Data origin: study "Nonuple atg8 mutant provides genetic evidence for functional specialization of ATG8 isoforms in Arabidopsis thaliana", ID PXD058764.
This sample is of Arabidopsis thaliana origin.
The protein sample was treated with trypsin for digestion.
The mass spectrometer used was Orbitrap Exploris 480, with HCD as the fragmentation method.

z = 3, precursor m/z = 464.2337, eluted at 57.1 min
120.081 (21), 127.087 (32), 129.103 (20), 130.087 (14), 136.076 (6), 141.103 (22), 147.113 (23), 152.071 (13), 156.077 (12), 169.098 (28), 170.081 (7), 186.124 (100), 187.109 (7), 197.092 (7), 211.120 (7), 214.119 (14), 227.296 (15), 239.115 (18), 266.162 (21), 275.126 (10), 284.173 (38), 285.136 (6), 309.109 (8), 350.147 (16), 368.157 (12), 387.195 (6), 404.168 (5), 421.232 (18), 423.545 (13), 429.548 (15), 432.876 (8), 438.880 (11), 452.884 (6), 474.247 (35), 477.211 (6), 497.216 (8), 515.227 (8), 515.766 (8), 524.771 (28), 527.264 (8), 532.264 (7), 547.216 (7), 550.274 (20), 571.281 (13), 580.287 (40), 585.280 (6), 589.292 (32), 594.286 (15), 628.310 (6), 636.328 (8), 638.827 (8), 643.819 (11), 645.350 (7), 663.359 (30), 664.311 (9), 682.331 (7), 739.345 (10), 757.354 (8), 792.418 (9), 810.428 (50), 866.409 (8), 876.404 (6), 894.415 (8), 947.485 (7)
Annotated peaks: y1 +K 147.113, y2 +H 284.173, y3 +H 421.232, y3^2 211.120, y4 +E 550.274, y5 +I 663.359, y6 +F 810.428, y7 +H 947.485, y7^2 474.247, y8^2 +T 524.771, y9^2 +E 589.292, y10^2 +V 638.827, b2 +NV 214.119, y1-H2O 129.103, y1-NH3 130.087, y2-H2O 266.162, y4-H2O 532.264, y5-H2O 645.350, y6-H2O 792.418, y8-H2O^2 515.766, y9-H2O^2 580.287, b2-NH3 197.092, a2 186.124, int. TH 239.115, int. HH 275.126, int. HF 285.136, int. ETH-H2O 350.147, int. ETH 368.157, int. EHH 404.168, int. ETHF 515.227, int. HFIE 527.264, imm(F) 120.081
Putative peptide: NVETHFIEHHK [high, 99%]
Modified residues: none
Chemical formula: C62H91N19O18
Precursor neutral mass: 1389.679 Da
Order taken from the database: none